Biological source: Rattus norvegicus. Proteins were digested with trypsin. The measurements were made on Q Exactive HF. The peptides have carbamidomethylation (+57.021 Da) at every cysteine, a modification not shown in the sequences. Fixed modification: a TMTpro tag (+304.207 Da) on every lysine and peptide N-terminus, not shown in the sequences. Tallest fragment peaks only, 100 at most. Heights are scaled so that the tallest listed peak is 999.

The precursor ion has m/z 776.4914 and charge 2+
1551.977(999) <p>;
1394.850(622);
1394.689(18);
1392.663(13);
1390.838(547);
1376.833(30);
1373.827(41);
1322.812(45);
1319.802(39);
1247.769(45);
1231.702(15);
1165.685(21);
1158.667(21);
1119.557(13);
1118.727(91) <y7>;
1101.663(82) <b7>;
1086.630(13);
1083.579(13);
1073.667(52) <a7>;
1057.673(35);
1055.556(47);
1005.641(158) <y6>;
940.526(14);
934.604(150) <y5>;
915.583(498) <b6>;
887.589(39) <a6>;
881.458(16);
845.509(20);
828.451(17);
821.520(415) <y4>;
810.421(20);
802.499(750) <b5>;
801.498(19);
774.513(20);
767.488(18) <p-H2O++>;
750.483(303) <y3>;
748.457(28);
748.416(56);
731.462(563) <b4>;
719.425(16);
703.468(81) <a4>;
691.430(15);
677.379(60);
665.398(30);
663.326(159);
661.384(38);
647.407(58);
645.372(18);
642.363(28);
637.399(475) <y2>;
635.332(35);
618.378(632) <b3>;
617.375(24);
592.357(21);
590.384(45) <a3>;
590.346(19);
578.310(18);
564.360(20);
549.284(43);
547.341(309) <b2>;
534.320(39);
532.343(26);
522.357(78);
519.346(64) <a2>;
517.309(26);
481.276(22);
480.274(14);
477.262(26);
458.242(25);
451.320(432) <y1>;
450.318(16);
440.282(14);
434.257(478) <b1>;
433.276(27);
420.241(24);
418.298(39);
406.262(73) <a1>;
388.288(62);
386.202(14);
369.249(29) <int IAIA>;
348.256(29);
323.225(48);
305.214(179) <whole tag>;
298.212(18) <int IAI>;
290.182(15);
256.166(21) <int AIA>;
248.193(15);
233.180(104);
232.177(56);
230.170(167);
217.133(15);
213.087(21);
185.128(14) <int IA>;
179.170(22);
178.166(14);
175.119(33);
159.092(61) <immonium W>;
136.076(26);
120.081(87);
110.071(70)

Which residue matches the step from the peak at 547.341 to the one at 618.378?
The gap equals 71.037 and corresponds to alanine (A), which has a residue mass of 71.037.

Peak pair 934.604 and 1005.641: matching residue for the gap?
The gap comes to 71.037. The residue that fits is alanine (A), residue mass 71.037.

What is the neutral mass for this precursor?
Taking the proton mass 1.00728 off the m/z and then multiplying by 2 gives 1550.968 Da.

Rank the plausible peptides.
1. EIAIALWK [near certain, 99%]

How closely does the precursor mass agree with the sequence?
m/z (calc) = 776.4913; error = +0.1 ppm.

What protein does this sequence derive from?
DCN1-like protein 3 (Dcun1d3, Q4V8B2), residues 203 to 210.

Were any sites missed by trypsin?
No missed cleavages.

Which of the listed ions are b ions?
b1, b2, b3, b4, b5, b6 and b7.